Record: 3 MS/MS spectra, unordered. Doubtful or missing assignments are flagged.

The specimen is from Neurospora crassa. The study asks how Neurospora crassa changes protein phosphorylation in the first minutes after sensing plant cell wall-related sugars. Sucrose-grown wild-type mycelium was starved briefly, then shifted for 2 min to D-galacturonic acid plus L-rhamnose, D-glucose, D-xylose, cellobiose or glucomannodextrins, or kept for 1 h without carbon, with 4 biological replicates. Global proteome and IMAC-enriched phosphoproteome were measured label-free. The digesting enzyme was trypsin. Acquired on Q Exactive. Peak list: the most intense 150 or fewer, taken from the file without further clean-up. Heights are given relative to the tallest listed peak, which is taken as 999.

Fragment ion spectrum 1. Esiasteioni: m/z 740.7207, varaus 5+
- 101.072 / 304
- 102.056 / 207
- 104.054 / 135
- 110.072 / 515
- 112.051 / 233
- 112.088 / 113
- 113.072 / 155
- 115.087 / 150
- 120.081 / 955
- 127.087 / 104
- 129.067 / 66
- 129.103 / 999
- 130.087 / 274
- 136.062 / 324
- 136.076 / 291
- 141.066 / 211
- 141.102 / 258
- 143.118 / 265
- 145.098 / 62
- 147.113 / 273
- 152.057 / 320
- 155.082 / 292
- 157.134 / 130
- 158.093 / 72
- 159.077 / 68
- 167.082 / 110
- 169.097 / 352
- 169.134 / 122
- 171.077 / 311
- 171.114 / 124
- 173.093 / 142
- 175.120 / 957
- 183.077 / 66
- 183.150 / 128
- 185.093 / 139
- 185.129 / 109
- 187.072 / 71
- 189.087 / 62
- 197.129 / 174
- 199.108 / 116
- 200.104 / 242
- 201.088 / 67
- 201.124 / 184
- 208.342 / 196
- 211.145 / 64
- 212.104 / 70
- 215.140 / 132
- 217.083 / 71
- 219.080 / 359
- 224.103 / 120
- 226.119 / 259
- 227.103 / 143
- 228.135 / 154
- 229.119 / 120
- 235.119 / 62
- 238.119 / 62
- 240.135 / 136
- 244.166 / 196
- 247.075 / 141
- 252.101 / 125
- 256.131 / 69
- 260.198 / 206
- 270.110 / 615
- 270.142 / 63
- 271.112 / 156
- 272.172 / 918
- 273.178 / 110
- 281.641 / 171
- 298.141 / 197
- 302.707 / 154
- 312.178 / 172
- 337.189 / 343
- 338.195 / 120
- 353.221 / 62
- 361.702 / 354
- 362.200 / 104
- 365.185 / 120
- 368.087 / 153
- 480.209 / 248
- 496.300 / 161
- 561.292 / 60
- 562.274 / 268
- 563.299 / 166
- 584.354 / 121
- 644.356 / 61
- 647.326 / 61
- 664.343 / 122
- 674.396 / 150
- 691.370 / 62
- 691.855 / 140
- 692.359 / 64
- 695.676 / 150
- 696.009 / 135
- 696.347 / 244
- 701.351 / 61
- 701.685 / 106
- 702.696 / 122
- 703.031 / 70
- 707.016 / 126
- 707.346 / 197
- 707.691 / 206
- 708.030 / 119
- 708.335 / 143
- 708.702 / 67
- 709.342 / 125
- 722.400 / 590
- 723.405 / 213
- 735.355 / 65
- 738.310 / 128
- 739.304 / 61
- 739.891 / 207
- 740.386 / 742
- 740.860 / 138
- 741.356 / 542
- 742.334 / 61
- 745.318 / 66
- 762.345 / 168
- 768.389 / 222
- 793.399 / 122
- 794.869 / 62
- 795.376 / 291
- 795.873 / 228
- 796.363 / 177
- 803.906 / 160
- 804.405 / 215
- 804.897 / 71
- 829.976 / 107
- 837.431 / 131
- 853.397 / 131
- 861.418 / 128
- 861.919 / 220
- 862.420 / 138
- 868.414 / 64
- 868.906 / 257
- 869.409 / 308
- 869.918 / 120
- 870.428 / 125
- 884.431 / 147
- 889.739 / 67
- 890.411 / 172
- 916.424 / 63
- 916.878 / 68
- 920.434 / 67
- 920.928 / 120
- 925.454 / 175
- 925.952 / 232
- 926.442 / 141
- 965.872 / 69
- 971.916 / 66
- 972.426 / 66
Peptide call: DMDSATAAGLPGTSSGEQSGGGHHPGSMS[+79.9663]DIPEIAHR as its M+2 isotope
Estimated probability: 30%
Could also be: DMDSATAAGLPGTSSGEQSGGGHHPGS[+79.9663]MSDIPEIAHR as its M+2 isotope (prob. 15%); DMDS[+79.9663]ATAAGLPGTSSGEQSGGGHHPGSMSDIPEIAHR as its M+2 isotope (prob. 5%)
Peak identities, assuming the first: y1 = 175.120 | y6 = 722.400 | imm(H) = 110.072 | a2 = 219.080 | y6++ = 361.702 | imm(Q) = 101.072 | y13-H3PO4++ = 696.347 | y16-H3PO4++ = 861.919 | y6 M+1 = 723.405 | imm(E) = 102.056 | y2 = 312.178 | y4 = 496.300 | b2 = 247.075 | y16-H3PO4++ M+1 = 862.420 | imm(M) = 104.054 | imm(R-NH3) = 112.088 | y6++ M+1 = 362.200 | y1-NH3 = 158.093

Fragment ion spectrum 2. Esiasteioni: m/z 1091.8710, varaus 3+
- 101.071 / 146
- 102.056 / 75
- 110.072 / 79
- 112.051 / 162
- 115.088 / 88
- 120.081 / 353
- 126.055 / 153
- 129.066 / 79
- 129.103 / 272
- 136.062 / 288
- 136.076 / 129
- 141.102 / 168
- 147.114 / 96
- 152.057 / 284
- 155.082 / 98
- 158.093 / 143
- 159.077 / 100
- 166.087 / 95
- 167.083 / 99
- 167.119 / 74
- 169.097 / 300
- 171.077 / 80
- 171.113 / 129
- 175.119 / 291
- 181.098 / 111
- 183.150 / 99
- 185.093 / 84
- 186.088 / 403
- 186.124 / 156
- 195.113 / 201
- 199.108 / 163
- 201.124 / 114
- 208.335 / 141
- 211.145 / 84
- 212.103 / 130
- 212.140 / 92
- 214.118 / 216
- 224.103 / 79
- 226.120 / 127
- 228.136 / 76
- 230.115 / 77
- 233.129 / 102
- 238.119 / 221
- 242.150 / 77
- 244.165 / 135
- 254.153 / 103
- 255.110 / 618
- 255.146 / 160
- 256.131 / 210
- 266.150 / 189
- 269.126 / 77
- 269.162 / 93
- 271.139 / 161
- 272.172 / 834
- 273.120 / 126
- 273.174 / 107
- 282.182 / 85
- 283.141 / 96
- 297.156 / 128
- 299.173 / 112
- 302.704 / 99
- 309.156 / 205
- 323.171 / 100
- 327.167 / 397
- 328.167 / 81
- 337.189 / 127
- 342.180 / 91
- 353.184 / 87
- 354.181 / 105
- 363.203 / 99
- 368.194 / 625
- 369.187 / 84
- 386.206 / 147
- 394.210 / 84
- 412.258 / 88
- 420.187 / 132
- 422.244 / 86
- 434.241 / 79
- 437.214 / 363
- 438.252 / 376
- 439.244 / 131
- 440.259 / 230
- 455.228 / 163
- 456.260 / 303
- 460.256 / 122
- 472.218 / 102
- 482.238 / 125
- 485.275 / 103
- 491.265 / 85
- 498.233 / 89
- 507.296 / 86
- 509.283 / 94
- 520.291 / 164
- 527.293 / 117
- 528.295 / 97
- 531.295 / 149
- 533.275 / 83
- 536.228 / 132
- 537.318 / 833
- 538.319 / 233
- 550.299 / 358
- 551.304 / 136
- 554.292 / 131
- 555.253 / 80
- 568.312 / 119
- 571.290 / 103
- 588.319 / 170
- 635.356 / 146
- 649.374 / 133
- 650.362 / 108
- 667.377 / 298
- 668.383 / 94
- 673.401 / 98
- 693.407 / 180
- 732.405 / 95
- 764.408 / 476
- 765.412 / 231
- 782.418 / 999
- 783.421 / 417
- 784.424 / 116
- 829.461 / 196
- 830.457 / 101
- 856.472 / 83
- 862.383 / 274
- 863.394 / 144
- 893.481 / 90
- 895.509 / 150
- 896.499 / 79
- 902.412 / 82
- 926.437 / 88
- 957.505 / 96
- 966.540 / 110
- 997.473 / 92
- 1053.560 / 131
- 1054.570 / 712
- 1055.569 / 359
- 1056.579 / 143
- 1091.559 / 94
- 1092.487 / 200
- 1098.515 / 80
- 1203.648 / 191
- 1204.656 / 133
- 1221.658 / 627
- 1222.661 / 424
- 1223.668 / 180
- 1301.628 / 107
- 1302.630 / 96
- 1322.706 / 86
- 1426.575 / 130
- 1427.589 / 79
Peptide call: NASIVSLPGAGAGAGTGTGAATST[+79.9663]PASALPSAAPSPR as its M+2 isotope
Estimated probability: 30%
Could also be: NASIVS[+79.9663]LPGAGAGAGTGTGAATSTPASALPSAAPSPR as its M+2 isotope (prob. 30%); NASIVSLPGAGAGAGTGTGAATS[+79.9663]TPASALPSAAPSPR as its M+2 isotope (prob. 15%); NASIVSLPGAGAGAGTGTGAAT[+79.9663]STPASALPSAAPSPR as its M+2 isotope (prob. 5%)
Peak identities, assuming the first: y8 = 782.418 | y2 = 272.172 | y11 M+1 = 1054.570 | y13 = 1221.658 | b4-H2O = 368.194 | b3-H2O = 255.110 | y8-H2O = 764.408 | y13 M+1 = 1222.661 | y8 M+1 = 783.421 | b2 = 186.088 | int(PASA) = 327.167 | y4-H2O = 438.252 | y11 M+2 = 1055.569 | y4 = 456.260 | b7-H2O = 667.377 | y1 = 175.119 | y8-H2O M+1 = 765.412 | int(PAS-H2O) = 238.119 | int(PAS) = 256.131 | y13-H2O = 1203.648 | y13 M+2 = 1223.668 | y2-NH3 = 255.146 | y9 = 895.509 | b4 = 386.206 | a2 = 158.093 | y11 M+3 = 1056.579 | y13-H2O M+1 = 1204.656 | y11 = 1053.560 | y9-H2O++ = 439.244 | b6-H2O = 554.292 | int(AGT-H2O) = 212.103 | int(PGA) = 226.120 | b3 = 273.120 | y5 = 527.293 | y8 M+2 = 784.424 | y10 = 966.540 | y2 M+1 = 273.174 | int(PGAGA) = 354.181 | b5 = 485.275 | y5 M+1 = 528.295 | int(PGAG) = 283.141 | b7-H2O M+1 = 668.383 | y5-H2O = 509.283 | y3-NH3 = 342.180 | b10-NH3 = 893.481 | int(APSP) = 353.184 | int(ALP) = 282.182 | int(PASA) M+1 = 328.167 | int(AGT) = 230.115

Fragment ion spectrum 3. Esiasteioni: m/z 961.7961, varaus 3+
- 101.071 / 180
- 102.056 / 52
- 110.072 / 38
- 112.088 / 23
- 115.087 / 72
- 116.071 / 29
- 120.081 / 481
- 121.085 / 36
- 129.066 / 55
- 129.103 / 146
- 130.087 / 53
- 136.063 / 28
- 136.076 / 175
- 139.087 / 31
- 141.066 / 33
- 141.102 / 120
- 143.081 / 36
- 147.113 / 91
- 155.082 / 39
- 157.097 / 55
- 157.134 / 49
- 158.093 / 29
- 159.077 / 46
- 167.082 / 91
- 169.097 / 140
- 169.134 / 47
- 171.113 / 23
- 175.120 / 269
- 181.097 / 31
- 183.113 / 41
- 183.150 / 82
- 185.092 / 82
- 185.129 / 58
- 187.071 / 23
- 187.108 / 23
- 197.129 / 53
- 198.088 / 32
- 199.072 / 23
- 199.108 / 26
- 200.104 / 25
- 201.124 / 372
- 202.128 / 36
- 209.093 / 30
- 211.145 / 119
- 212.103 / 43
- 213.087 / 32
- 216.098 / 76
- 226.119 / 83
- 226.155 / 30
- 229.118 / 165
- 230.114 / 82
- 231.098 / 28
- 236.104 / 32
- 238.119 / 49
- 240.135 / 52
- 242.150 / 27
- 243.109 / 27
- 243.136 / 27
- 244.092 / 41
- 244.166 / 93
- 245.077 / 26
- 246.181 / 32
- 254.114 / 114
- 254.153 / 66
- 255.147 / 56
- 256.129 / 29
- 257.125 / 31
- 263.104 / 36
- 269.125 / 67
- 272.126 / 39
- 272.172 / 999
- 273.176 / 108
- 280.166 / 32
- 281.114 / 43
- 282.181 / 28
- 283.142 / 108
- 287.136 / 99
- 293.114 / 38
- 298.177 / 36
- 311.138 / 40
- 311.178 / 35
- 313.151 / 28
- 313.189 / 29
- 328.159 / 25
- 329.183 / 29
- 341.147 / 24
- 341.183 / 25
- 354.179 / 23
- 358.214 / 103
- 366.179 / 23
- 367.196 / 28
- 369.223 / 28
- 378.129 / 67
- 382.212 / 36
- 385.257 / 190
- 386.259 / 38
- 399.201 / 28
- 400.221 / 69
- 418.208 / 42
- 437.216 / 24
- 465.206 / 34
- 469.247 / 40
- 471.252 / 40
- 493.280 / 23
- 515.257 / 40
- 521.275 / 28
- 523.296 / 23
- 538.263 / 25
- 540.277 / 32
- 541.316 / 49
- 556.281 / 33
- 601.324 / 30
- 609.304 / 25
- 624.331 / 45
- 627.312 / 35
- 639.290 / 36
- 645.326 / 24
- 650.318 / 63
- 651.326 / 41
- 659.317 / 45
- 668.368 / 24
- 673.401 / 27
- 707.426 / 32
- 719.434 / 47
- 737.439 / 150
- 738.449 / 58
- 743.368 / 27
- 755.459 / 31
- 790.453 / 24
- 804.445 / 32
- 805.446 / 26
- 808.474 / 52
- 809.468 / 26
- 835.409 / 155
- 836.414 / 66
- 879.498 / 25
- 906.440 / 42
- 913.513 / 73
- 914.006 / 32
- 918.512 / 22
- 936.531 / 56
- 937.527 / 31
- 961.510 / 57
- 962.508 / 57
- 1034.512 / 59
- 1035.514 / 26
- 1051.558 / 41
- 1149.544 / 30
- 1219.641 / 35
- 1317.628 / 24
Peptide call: ASQLASSPLFYEPSSPAN[+0.9840]GAAPVSS[+79.9663]PLR as its M+1 isotope
Estimated probability: 90%
Could also be: nothing close
Modified residues: deamidation on N18 and phosphorylation on S25; Theoretical neutral mass: 2881.3535 Da; Share of listed intensity explained: 40%; Bonds covered: 13 of 27; Order taken from the database: A1-S2, P8-S15, P16-A17, G19-A20, P22-V23, S24-S25, P26-L27
Peak identities: imm(F) = 120.081 | y1 = 175.120 | y3 = 385.257 | imm(Q) = 101.071 | imm(Y) = 136.076 | y7 = 835.409 | y7-H3PO4 = 737.439 | int(SSP-H2O) = 254.114 | int(PLF) = 358.214 | b3 = 287.136 | b4 = 400.221 | b3-H2O = 269.125 | y7 M+1 = 836.414 | y13-H2O++ = 650.318 | y10 = 1034.512 | y7-H3PO4 M+1 = 738.449 | y10-H3PO4 = 936.531 | y8-H3PO4 = 808.474 | imm(E) = 102.056 | int(AAP) = 240.135 | y5-H3PO4 = 541.316 | int(SPA-H2O) = 238.119 | b2 = 159.077 | y13++ = 659.317 | y7++ = 418.208 | y8 = 906.440 | int(AN[+0.9840]G) = 244.092 | y11-H3PO4 = 1051.558 | y5-H2O++ = 311.138 | b5 = 471.252 | int(SSP) = 272.126 | y3 M+1 = 386.259 | int(SPL) = 298.177 | y5 = 639.290 | imm(F) M+1 = 121.085 | b4-H2O = 382.212 | y13-H3PO4 = 1219.641 | b7-H2O = 627.312 | b2-H2O = 141.066 | b6-H2O = 540.277 | int(SPL-H2O) = 280.166 | y10-H3PO4 M+1 = 937.527 | y11 = 1149.544 | int(QLA) = 313.189 | y1-NH3 = 158.093 | int(SPA) = 256.129 | int(SQL) = 329.183 | int(PLFY) = 521.275 | y7-H3PO4++ = 369.223 | y10 M+1 = 1035.514 | int(GAA) = 200.104 | y9-H3PO4 = 879.498 | y13 = 1317.628 | int(PAN[+0.9840]G) = 341.147 | b7 = 645.326 | imm(R-NH3) = 112.088